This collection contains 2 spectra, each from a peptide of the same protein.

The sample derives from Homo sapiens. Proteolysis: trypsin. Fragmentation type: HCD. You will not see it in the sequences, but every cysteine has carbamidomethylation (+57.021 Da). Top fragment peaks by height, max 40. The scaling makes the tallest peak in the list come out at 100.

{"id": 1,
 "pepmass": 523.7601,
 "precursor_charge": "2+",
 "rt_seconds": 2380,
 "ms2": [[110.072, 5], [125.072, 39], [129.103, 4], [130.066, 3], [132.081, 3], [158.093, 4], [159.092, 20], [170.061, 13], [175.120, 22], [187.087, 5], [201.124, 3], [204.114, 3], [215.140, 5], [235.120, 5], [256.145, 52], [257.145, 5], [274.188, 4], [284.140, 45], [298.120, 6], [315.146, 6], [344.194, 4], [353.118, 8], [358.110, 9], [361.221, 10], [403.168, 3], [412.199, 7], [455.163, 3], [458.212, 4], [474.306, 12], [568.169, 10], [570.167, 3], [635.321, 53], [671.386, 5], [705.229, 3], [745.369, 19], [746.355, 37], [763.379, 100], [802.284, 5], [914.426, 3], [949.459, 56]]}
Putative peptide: PWQ(deam)CLSVR 0.99
Interpreted peaks:
- 763.379: y6+
- 949.459: y7+
- 256.145: a2+
- 284.140: b2+
- 746.355: y6-NH3+
- 175.120: y1+
- 159.092: imm. W
- 745.369: y6-H2O+
- 474.306: y4+
- 361.221: y3+
- 158.093: y1-NH3+
- 274.188: y2+
- 344.194: y3-NH3+
- 201.124: internal LS
- 403.168: internal Q(deam)CL

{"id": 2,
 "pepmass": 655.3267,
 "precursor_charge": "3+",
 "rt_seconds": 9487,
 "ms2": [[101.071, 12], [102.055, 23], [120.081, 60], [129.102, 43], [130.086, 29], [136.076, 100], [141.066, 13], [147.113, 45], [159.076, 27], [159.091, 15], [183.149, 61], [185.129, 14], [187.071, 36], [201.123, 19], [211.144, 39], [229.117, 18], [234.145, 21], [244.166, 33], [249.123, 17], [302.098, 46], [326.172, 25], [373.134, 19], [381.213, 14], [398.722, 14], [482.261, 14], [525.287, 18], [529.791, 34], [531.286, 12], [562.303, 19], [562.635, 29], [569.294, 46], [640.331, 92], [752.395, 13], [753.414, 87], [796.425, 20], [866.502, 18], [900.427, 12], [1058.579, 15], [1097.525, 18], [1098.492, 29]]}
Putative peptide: GEDAPLDQGSGAILASTFSK 0.99
Interpreted peaks:
- 640.331: y6+
- 753.414: y7+
- 183.149: internal PL-CO
- 120.081: imm. F
- 302.098: b3+
- 569.294: y5+
- 147.113: y1+
- 129.102: y1-H2O+
- 211.144: internal PL
- 187.071: b2+
- 130.086: y1-NH3+
- 159.076: a2+
- 326.172: internal PLD
- 102.055: imm. E
- 234.145: y2+
- 796.425: y16++
- 201.123: internal LD-CO
- 373.134: b4+
- 866.502: y8+
- 229.117: internal LD
- 249.123: internal TF
- 482.261: y4+
- 381.213: y3+
- 185.129: internal AI
- 101.071: imm. Q

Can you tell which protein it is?
tRNA (guanine-N(7)-)-methyltransferase non-catalytic subunit WDR4 (WDR4, P57081).

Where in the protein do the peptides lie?
GEDAPLDQGSGAILASTFSK (52-71), PWQCLSVR (92-99).

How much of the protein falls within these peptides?
7% of the protein: 28 of 412 residues.